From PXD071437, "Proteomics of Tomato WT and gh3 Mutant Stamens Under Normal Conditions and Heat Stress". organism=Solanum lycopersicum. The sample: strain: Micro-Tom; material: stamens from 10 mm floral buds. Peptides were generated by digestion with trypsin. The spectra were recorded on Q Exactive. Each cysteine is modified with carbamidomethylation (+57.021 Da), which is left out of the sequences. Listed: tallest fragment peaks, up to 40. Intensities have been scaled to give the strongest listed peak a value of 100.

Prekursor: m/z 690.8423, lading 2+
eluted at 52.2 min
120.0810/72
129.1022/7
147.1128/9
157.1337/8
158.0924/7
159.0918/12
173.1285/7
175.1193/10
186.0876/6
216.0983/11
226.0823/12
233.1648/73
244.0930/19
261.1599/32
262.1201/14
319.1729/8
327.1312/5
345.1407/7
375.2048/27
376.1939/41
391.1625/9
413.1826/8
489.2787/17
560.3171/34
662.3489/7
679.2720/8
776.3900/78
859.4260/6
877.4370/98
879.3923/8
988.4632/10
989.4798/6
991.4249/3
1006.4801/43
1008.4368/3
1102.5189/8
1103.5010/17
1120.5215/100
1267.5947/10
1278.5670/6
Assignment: LFNETSEALGGSR
Probability correct: 99%
Chemical formula: C58H93N17O22
Matched intensity: 88%
Cleavages seen: 10 of 12
From protein: Uncharacterized protein (LOC101261454, A0A3Q7EJU7)
Protein positions: 1028-1040
Precursor neutral mass: 1379.670 Da
Residues whose order the peaks leave open: S6-E7, G11-S12
Fragment annotation:
120.0810  F immonium
158.0924  y(1)-NH3
175.1193  y(1)
216.0983  int(NE-CO)
226.0823  int(NE-H2O)
233.1648  a(2)
244.0930  int(NE)
261.1599  b(2)
262.1201  int(FN)
319.1729  y(3)
327.1312  int(NET-H2O)
345.1407  int(NET)
375.2048  b(3)
376.1939  y(4)
391.1625  int(FNE)
489.2787  y(5)
560.3171  y(6)
776.3900  y(8)
859.4260  y(9)-H2O
877.4370  y(9)
988.4632  b(9)-NH3
1006.4801  y(10)
1103.5010  y(11)-NH3
1120.5215  y(11)
1267.5947  y(12)